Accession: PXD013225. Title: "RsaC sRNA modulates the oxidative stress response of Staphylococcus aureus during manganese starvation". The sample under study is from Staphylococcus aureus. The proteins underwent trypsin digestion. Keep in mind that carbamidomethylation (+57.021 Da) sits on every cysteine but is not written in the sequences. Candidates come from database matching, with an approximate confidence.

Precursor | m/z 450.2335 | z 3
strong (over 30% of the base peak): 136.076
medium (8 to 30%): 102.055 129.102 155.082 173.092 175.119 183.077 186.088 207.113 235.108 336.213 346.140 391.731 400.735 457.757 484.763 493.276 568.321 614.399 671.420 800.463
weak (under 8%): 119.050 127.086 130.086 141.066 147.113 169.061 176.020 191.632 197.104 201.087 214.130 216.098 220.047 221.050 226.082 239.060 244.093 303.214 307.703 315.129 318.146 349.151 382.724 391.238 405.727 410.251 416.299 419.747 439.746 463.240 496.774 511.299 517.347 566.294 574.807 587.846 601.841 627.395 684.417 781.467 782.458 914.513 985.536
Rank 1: EAYANEGPTLKR (near certain, 99%)
Molecular formula: C58H93N17O20
Theoretical neutral mass: 1347.6783 Da
Explained intensity: 78%
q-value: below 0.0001
From protein: Large ribosomal subunit protein uL22 (rplV, Q99S26)
Residues: 73-84
Neutral mass: 1347.679 Da
Order not fixed by the main ion series: E1-A2
Identified fragments:
  102.055 a1
  127.086 internal-GP-CO
  136.076 immonium Y
  155.082 internal-GP
  173.092 a2
  175.119 y1
  183.077 b2-H2O
  186.088 internal-AN
  201.087 b2
  207.113 internal-AY-CO
  216.098 internal-NE-CO
  226.082 internal-NE-H2O
  235.108 internal-AY
  244.093 internal-NE
  303.214 y2
  307.703 y5++
  315.129 internal-ANE
  336.213 y6++
  346.140 b3-H2O
  349.151 internal-YAN
  391.731 y7-H2O++
  400.735 y7++
  416.299 y3
  457.757 y8++
  484.763 y9-NH3++
  493.276 y9++
  517.347 y4
  566.294 y10-NH3++
  574.807 y10++
  614.399 y5
  671.420 y6
  782.458 y7-H2O
  800.463 y7
  914.513 y8
  985.536 y9
Probably co-isolated: GRPVTGPGNRPLK/3 at m/z 450.26, with y1 147.113, b2 214.130, b4 410.251, b5 511.299, b6 568.321, y5 627.395, y6 684.417, y7 781.467